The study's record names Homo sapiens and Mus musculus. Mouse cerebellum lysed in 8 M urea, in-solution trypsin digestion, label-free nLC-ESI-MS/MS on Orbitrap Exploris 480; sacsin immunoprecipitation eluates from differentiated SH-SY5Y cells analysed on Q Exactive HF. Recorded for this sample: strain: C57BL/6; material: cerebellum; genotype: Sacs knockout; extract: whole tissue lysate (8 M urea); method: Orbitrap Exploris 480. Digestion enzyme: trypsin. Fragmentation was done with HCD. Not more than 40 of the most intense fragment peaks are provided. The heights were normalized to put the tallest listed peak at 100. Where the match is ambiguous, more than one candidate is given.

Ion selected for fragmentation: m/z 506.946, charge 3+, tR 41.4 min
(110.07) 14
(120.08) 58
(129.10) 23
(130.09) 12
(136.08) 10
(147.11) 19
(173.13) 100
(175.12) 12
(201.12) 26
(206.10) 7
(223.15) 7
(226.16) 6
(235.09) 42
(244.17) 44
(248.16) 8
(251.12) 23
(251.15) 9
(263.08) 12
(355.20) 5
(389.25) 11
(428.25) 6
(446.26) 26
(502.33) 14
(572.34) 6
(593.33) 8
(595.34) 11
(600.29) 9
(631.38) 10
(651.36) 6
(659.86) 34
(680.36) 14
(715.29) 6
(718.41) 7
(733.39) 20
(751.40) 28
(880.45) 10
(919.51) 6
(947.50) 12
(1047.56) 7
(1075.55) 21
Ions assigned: 120.08 -> imm F, 129.10 -> y1-H2O, 130.09 -> y1-NH3, 147.11 -> y1, 173.13 -> a2, 201.12 -> b2, 226.16 -> y2-H2O, 244.17 -> y2, 355.20 -> y3-NH3, 572.34 -> y5, 595.34 -> y10^2+, 659.86 -> y11^2+, 947.50 -> b8
Leading candidate: SLENRVTFSLQPK
Confidence in the match: 0.99
Not ruled out: nothing close
Elemental formula: C67H111N19O21
Calculated monoisotopic mass: 1517.8202 Da
Cleavages seen: 5 of 12
Species: Mus musculus
Precursor neutral mass: 1517.816 Da
Order not shown by the fragments: S1-L2, N4-F8, S9-Q11
Further peaks fit a co-eluting peptide: HIFSDDSSELTIR [z=3] - 175.12 -> y1, 251.15 -> b2, 389.25 -> y3, 502.33 -> y4, 631.38 -> y5, 718.41 -> y6